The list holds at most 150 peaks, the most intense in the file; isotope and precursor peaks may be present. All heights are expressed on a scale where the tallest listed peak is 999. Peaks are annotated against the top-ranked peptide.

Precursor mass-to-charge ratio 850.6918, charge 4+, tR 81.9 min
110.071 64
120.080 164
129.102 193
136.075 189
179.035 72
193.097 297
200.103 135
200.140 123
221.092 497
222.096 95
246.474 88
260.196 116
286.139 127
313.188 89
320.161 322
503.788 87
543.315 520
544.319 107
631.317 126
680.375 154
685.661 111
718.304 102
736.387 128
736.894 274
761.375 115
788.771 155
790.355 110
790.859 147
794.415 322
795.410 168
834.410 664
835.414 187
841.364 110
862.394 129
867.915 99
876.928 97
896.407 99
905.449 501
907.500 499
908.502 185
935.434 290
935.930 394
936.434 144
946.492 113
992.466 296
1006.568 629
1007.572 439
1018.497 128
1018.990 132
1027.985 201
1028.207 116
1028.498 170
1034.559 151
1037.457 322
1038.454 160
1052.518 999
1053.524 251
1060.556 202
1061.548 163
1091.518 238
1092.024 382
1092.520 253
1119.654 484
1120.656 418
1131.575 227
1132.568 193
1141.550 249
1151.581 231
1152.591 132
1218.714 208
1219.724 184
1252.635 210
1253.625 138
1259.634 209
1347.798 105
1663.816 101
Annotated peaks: 260.196 (y2 +IK), 543.315 (y5 +PGE), 680.375 (y6 +H), 794.415 (y7 +N), 907.500 (y8 +L), 1006.568 (y9 +V), 503.788 (y9(2+)), 1119.654 (y10 +I), 1218.714 (y11 +V), 1060.556 (y30(3+)), 221.092 (b2 +GY), 320.161 (b3 +V), 1037.457 (b10), 935.434 (b18(2+)), 1091.518 (b21(2+) +LAQ), 129.102 (y1-18), 193.097 (a2), 200.103 (internal AQ), 200.140 (internal AK), 313.188 (internal LAQ), 110.071 (immonium H), 120.080 (immonium F), 136.075 (immonium Y), 222.096 (b2 M+1), 544.319 (y5 M+1), 908.502 (y8 M+1), 935.930 (b18(2+) M+1), 936.434 (b18(2+) M+2), 1007.572 (y9 M+1), 1038.454 (b10 M+1), 1092.024 (b21(2+) M+1), 1092.520 (b21(2+) M+2), 1120.656 (y10 M+1), 1219.724 (y11 M+1)
Candidates:
- GYVASDSKNDPAKGC(cam)ATFLAQVIVLNHPGEIK (confidence 0.90)
PTMs: carbamidomethylation on C15
Chemical formula: C150H239N41O47S
Calculated monoisotopic mass: 3398.7293 Da
Matched intensity: 52%
Bond coverage: 12 of 31
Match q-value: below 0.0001
Species: Toxoplasma gondii
Order taken from the database: G1-Y2, A4-D10, P11-F18, L19-Q21, P28-E30, I31-K32

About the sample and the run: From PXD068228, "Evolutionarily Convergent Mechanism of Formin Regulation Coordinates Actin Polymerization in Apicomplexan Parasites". The analysed material came from Toxoplasma gondii ME49. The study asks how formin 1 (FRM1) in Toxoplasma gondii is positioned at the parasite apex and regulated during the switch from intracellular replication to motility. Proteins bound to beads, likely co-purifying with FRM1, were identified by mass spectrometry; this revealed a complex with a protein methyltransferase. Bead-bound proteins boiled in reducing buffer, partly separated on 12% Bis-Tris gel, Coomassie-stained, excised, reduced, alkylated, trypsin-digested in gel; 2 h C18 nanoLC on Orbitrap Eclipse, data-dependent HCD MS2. Sample details: strain: ME49; extract: in-gel tryptic digest. Digestion protease: trypsin. Acquired on Orbitrap Eclipse.